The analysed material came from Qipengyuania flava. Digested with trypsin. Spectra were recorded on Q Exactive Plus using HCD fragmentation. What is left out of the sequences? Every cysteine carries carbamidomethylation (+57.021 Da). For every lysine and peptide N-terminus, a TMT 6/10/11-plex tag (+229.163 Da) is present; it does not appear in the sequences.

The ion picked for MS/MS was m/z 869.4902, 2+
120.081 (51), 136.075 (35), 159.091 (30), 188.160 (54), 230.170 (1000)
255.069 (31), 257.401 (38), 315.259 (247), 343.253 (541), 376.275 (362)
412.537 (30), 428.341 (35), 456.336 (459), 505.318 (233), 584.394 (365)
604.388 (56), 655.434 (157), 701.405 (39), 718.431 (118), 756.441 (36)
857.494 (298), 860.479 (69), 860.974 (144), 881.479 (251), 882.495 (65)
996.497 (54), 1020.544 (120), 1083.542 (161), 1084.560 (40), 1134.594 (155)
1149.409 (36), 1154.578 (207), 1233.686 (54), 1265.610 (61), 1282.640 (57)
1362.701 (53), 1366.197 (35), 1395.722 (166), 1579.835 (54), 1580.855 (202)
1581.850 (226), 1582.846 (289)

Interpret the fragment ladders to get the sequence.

The 2+ precursor at m/z 869.4902 corresponds to a neutral mass of 1736.966 Da.

With water plus a proton (19.018) as the starting point, the y ladder from the C-terminus reads:
y1 376.275: +357.257 = K(+229.16)
y2 505.318: +129.043 = E
y3 604.388: +99.070 = V
y4 718.431: +114.043 = N
y5 881.479: +163.048 = Y
y7 1083.542: +202.063 = perhaps A + M, or D + S (order unknown)
y8 1154.578: +71.036 = A
y9 1282.640: +128.062 = Q
y10 1395.722: +113.082 = L/I
MH+ exceeds the last y ion by 342.25, corresponding to L/I with the terminal +229.16

The b-ion series, read from the N-terminus, with a start of 1.007 (one proton):
b1 343.253: +342.246 = L/I with the terminal +229.16
b2 456.336: +113.083 = L/I
b3 584.394: +128.058 = Q
b4 655.434: +71.040 = A
b6 857.494: +202.060 = perhaps A + M, or D + S (order unknown)
b7 1020.544: +163.050 = Y
b8 1134.594: +114.050 = N
b10 1362.701: +228.107 = perhaps D + L/I, or E + V, or M + P (order unknown)
Last b ion to whole peptide (MH+, less water): 357.26 = K(+229.16)

Sequence with mass gaps: LLQA{202.060}YNVEK. L = Leu or Ile.

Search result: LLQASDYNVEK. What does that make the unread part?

- SD: calculated 202.059, observed 202.060
Total: 1736.971 Da calculated, 1736.966 Da from the precursor.

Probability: 99%
Identified fragments:
230.170  intact tag
343.253  b1
456.336  b2
584.394  b3
376.275  y1
857.494  b6
881.479  y5
315.259  a1
505.318  y2
1154.578  y8
1395.722  y10
1083.542  y7
655.434  b4
1134.594  b8
860.974  precursor-NH3++
1020.544  b7
718.431  y4
860.479  precursor-H2O++
1265.610  y9-NH3
1282.640  y9
604.388  y3
1233.686  b9
1362.701  b10
701.405  y4-NH3
136.075  imm. Y
428.341  a2